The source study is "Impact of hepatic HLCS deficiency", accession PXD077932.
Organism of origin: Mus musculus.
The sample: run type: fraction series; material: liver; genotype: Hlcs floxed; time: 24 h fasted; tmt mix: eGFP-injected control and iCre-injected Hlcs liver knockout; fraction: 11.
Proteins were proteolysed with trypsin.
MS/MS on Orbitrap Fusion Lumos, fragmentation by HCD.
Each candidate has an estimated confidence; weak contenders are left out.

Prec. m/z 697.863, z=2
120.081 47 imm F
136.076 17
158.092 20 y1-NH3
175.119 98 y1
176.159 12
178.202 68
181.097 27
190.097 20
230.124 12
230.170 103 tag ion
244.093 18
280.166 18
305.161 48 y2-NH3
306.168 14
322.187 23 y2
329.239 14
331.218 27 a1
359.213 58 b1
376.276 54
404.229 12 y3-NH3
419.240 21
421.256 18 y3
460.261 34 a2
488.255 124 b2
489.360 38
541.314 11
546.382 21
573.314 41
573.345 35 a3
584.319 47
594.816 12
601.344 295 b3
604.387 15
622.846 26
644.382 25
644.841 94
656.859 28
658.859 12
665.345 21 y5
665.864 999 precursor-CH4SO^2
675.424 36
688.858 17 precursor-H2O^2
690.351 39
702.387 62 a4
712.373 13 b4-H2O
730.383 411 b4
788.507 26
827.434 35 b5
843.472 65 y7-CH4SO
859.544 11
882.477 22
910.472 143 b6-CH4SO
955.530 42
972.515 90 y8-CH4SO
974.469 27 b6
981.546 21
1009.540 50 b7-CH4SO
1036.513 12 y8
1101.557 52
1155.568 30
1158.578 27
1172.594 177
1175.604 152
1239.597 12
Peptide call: (tmt)-EELEPM(ox)VFR, probability 0.99
Molecular formula: C59[13C]4H100N13[15N]O19S
Calculated monoisotopic mass: 1393.7114 Da
Matched intensity: 69%
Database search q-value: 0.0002
Protein match: Prolyl endopeptidase (Prep, Q9QUR6)
Location: 415-423
Taxon: Mus musculus